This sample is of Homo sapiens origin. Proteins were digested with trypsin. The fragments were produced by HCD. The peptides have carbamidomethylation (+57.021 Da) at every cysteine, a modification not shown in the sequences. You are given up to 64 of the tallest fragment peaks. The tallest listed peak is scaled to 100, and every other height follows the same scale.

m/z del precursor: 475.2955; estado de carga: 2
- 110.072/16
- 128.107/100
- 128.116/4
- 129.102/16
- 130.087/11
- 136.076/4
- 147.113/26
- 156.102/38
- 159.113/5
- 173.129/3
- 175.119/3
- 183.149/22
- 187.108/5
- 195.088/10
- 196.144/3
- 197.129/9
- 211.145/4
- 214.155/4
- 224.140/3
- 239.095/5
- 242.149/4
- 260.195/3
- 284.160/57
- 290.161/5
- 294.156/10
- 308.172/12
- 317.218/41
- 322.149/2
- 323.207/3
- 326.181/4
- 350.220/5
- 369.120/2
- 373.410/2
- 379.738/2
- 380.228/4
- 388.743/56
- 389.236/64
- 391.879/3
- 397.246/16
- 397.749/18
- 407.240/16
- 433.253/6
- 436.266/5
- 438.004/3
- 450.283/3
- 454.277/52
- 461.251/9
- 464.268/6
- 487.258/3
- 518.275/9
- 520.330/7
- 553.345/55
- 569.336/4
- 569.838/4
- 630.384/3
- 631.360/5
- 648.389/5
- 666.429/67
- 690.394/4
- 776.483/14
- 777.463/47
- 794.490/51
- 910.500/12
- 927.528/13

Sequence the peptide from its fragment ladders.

Given a precursor m/z of 475.2955 and a charge of 2+, the neutral mass equals 948.576 Da.

y series | from C-terminus | start H2O + H+ (19.018):
y1 147.113: +128.095 = K
y2 260.195: +113.082 = L/I
y3 317.218: +57.023 = G
y4 454.277: +137.059 = H
y5 553.345: +99.068 = V
y6 666.429: +113.084 = L/I
y7 794.490: +128.061 = Q
From the last y ion to the whole peptide (MH+): 155.09 = L/I with the terminal +42.01

Reading the b ions from the N-terminus, with a proton (1.007) as the start:
b1 156.102: +155.095 = L/I with the terminal +42.01
b2 284.160: +128.058 = Q
b3 397.246: +113.086 = L/I
b? 690.394: +293.148 = tentatively H + R, order unknown
Last b ion to MH+ minus water: 241.18 = tentatively K + L/I, order unknown

The sequence assigned to this spectrum is [Acetyl]-IQLVHGLK, and its computed mass is 948.576 Da. The mass differences alone cannot distinguish L from I.

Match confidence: 0.99
Assignments:
- 147.113: y1
- 260.195: y2
- 317.218: y3
- 454.277: y4
- 553.345: y5
- 666.429: y6
- 794.490: y7
- 397.749: y7++
- 156.102: b1
- 284.160: b2
- 397.246: b3
- 690.394: b6
- 129.102: y1-H2O
- 130.087: y1-NH3
- 436.266: y4-H2O
- 777.463: y7-NH3
- 389.236: y7-NH3++
- 128.107: a1
- 195.088: internal HG
- 214.155: internal QL-CO
- 242.149: internal QL
- 294.156: internal VHG
- 308.172: internal HGL
- 350.220: internal LVH
- 407.240: internal LVHG
- 110.072: immonium H